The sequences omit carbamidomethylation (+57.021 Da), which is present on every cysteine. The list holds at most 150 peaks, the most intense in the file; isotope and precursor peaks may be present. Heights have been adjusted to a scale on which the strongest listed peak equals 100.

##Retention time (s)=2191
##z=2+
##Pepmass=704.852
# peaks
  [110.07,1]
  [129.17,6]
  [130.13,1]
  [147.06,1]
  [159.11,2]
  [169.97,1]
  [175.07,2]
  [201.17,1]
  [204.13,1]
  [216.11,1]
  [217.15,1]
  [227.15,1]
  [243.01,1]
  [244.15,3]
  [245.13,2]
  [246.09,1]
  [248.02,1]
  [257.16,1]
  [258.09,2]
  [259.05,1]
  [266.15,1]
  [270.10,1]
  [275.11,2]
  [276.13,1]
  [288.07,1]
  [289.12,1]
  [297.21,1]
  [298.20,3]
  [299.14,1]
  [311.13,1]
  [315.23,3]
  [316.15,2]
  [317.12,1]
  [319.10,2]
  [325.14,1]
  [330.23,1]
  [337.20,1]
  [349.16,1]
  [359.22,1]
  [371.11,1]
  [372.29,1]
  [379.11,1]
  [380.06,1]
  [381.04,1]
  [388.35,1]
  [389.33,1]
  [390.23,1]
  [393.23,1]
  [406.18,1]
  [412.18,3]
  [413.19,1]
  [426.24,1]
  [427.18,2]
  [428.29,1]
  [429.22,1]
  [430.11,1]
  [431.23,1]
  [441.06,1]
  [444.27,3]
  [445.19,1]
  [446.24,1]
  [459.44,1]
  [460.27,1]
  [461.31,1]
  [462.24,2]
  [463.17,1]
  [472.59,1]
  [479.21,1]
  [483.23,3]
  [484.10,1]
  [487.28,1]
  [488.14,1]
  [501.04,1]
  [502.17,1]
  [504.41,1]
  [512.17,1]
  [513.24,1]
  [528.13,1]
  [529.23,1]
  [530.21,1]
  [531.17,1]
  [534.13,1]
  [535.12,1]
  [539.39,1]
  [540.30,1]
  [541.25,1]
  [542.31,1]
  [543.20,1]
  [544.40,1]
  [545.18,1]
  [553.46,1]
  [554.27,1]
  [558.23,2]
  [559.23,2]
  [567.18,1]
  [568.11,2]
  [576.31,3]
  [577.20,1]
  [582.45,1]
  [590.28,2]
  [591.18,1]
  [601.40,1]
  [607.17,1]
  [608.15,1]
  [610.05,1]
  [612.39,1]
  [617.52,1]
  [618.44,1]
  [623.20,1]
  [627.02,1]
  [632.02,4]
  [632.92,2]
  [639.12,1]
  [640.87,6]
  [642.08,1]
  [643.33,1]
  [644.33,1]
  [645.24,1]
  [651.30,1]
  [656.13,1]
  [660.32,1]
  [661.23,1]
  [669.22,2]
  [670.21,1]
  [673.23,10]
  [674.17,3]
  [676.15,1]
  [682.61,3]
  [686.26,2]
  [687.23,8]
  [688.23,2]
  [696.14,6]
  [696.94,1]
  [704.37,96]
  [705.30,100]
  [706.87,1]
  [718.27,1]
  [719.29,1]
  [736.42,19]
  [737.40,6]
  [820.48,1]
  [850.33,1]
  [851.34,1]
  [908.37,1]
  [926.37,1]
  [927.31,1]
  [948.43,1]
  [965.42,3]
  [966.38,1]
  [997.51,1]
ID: KWEGGDPGVAHQK
Estimated probability: 0.99
Theoretical neutral mass: 1407.6895 Da; Matched intensity: 21%; Backbone bonds with an ion: 9 of 12; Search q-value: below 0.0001; Organism: Mus musculus; Order not fixed by the main ion series: P7-V9
Identified fragments: 147.06 y(1)+, 275.11 y(2)+, 412.18 y(3)+, 736.42 y(7)+, 965.42 y(10)+, 640.87 y(12)++, 315.23 b(2)+, 444.27 b(3)+, 558.23 b(5)+, 673.23 b(6)+, 926.37 b(9)+, 997.51 b(10)+, 257.16 y(2)-H2O+, 258.09 y(2)-NH3+, 948.43 y(10)-NH3+, 297.21 b(2)-H2O+, 298.20 b(2)-NH3+, 427.18 b(3)-NH3+, 540.30 b(5)-H2O+, 541.25 b(5)-NH3+, 530.21 a(5)+, 696.14 parent-H2O++, 110.07 H immonium, 159.11 W immonium, 413.19 y(3)+ 13C, 445.19 b(3)+ 13C, 674.17 b(6)+ 13C, 737.40 y(7)+ 13C, 927.31 b(9)+ 13C, 966.38 y(10)+ 13C

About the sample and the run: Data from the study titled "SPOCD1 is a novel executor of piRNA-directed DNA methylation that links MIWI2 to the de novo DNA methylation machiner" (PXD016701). The sample was prepared from Mus musculus. Protease for the digest: trypsin. The peptide ions were fragmented by HCD; the mass spectrometer was Orbitrap Fusion Lumos. Expect fragment mass errors of up to 0.5 m/z.